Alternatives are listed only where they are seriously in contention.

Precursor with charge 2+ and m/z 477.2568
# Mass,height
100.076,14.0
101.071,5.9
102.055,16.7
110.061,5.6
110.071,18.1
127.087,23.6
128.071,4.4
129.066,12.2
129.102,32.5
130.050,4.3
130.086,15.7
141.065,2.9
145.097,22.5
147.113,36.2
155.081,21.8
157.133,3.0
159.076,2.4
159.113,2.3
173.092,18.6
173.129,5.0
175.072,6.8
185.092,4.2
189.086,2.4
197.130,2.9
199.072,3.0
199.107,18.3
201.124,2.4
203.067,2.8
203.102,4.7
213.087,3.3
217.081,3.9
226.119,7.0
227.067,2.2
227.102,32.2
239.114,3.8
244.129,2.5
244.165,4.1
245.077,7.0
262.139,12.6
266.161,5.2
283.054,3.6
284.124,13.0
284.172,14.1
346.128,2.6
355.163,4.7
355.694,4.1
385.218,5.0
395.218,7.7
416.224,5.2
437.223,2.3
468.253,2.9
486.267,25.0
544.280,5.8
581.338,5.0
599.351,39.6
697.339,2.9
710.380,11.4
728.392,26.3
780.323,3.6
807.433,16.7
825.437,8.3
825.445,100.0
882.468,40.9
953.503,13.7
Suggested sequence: AGPEITTHK
P(correct): 0.99
Chemical formula: C41H68N12O14; Monoisotopic mass: 952.4978 Da; Precursor error: +1.3 ppm; Explained intensity: 76%; Cleavages seen: 8 of 8; Protein match: Neuroplastin (nptna, A0AB32TFA1); Measured neutral mass: 952.499 Da; Residues whose order the peaks leave open: none
Interpreted peaks:
mz,ion
825.45,y(7)
882.47,y(8)
599.35,y(5)
147.11,y(1)
129.10,y(1)-H2O
227.10,internal-PE
728.39,y(6)
486.27,y(4)
127.09,internal-GP-CO
155.08,internal-GP
199.11,internal-PE-CO
110.07,H immonium
102.06,E immonium
807.43,y(7)-H2O
130.09,y(1)-NH3
284.17,y(2)
953.50,parent
284.12,internal-GPE
129.07,b(2)
710.38,y(6)-H2O
226.12,b(3)
101.07,a(2)
266.16,y(2)-H2O
385.22,y(3)
581.34,y(5)-H2O
203.10,internal-TT
355.16,b(4)
185.09,internal-TT-H2O
355.69,y(6)-H2O(2+)
239.11,internal-TH
468.25,y(4)-H2O

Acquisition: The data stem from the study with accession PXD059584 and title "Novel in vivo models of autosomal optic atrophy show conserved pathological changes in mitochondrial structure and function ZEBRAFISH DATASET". Sample species: Danio rerio. Sample conditions: material: larval heads. Digestion of the proteins employed trypsin. Instrument | Q Exactive. Fragment m/z values are singly charged equivalents where a charge could be assigned, and as recorded otherwise.